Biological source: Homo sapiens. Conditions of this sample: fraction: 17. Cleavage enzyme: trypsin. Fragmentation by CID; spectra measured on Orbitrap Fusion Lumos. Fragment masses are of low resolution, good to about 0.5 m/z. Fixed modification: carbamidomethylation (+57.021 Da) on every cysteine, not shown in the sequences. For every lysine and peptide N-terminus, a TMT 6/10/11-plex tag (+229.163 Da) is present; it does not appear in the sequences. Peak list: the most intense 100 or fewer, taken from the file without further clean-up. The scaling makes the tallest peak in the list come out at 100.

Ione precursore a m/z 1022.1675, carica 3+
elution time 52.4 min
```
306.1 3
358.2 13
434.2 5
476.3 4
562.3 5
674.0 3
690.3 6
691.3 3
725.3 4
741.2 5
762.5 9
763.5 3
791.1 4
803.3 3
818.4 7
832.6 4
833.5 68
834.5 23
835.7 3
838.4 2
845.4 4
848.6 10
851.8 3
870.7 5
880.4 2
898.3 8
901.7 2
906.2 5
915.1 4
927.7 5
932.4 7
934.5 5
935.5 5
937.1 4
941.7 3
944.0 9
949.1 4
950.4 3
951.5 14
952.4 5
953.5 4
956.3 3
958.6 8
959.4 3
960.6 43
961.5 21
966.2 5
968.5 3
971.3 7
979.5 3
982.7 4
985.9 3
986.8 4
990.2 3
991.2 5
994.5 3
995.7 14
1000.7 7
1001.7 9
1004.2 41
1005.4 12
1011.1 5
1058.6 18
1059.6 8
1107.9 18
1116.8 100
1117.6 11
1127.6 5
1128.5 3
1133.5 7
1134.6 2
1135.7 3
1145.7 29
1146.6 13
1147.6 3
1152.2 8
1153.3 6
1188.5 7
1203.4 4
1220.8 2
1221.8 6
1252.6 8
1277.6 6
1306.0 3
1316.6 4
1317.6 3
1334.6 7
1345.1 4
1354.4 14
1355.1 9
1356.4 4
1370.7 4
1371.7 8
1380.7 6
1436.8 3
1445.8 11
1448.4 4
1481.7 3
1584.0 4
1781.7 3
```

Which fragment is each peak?
306.1 y2, 358.2 b1, 434.2 y3, 562.3 y4, 690.3 y5, 691.3 y5 M+1, 741.2 y13(2+), 762.5 b5, 763.5 b5 M+1, 818.4 y6, 833.5 b6, 834.5 b6 M+1, 932.4 y7, 951.5 y18-H2O(2+), 960.6 y18(2+), 1004.2 y19(2+), 1058.6 b8, 1059.6 b8 M+1, 1116.8 y21(2+), 1133.5 y9, 1134.6 y9 M+1, 1145.7 b9, 1146.6 b9 M+1, 1152.2 y22(2+), 1252.6 b23(2+), 1277.6 y11, 1316.6 y12-H2O, 1334.6 y12, 1354.4 y26(2+), 1370.7 b11, 1445.8 b26(2+), 1481.7 y13, 1584.0 b14

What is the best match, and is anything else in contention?
1. QPPPLAPQSPQGGVM[Oxidation]GGSNSNQQQQMR 99%

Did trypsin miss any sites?
Zero missed sites.

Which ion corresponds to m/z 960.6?
That's y18(2+) at m/z 960.6, in other words the last 18 residues (PQGGVMGGSNSNQQQQMR), charge 2+.

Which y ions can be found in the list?
y2, y3, y4, y5, y6, y7, y9, y11, y12, y13, y18, y19, y21, y22 and y26.